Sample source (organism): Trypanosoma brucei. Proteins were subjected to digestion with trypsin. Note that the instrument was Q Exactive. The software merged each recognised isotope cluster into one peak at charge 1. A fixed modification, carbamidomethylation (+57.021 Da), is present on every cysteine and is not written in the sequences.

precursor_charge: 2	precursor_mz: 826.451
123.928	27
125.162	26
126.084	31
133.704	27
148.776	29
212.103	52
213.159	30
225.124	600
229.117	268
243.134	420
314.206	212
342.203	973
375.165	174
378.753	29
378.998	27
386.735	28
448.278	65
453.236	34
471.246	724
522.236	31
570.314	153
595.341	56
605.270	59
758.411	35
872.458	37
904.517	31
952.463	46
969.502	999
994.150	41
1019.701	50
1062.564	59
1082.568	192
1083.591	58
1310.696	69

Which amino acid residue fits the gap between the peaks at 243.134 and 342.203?
With a residue mass of 99.068, valine (V) matches the gap of 99.069.

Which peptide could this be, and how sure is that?
(ac)-SLVEVLPNYFTLSK
ID confidence: confident

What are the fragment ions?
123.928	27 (n/a)
125.162	26 (n/a)
126.084	31 (n/a)
133.704	27 (n/a)
148.776	29 (n/a)
212.103	52 (int. PN)
213.159	30 (int. LV)
225.124	600 (b2-H2O)
229.117	268 (int. VE)
243.134	420 (b2)
314.206	212 (a3)
342.203	973 (b3)
375.165	174 (int. PNY)
378.753	29 (n/a)
378.998	27 (n/a)
386.735	28 (n/a)
448.278	65 (y4)
453.236	34 (b4-H2O)
471.246	724 (b4)
522.236	31 (int. PNYF)
570.314	153 (b5)
595.341	56 (y5)
605.270	59 (n/a)
758.411	35 (y6)
872.458	37 (y7)
904.517	31 (n/a)
952.463	46 (n/a)
969.502	999 (y8)
994.150	41 (n/a)
1019.701	50 (n/a)
1062.564	59 (n/a)
1082.568	192 (n/a)
1083.591	58 (n/a)
1310.696	69 (y11)

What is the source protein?
adenine phosphoribosyltransferase (Tb07.43M14.180, Q57V32), residues 2 to 15.

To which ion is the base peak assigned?
The signal at m/z 969.502 corresponds to y8, namely the last 8 residues (PNYFTLSK), charge 1+.